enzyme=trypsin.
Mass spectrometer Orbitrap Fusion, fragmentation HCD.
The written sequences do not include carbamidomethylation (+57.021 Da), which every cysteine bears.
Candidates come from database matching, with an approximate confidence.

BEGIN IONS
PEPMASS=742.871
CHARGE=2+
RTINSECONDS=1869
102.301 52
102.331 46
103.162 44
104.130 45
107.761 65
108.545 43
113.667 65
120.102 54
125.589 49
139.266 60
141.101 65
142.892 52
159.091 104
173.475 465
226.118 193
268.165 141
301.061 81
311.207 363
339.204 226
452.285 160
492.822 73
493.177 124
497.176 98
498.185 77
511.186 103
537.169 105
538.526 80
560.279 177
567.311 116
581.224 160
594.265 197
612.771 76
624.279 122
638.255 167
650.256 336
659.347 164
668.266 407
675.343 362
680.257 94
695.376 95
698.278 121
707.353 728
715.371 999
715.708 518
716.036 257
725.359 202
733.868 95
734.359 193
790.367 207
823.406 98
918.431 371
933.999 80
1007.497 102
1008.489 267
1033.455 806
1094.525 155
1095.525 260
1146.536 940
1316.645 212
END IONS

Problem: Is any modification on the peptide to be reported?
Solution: No, none to report.

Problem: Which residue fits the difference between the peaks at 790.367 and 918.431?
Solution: The residue matching the gap of 128.064 is glutamine (Q), residue mass 128.059.

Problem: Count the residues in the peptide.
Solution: 14 residues.

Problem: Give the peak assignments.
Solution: a2 = 141.10; b3 = 226.12; internal PGI = 268.17; a4 = 311.21; b4 = 339.20; b5 = 452.29; b6 = 567.31; y6 = 675.34; b7 = 695.38; y13²⁺ = 707.35; precursor-H2O²⁺ = 733.87; precursor-NH3²⁺ = 734.36; y7 = 790.37; y8 = 918.43; y9 = 1033.46; y10 = 1146.54; y12 = 1316.65

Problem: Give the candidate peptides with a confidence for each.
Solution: APGILDQDGNEVTR (secure, 99%)

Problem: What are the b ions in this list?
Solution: b3, b4, b5, b6 and b7.

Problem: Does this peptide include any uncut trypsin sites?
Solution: Missed sites: 0.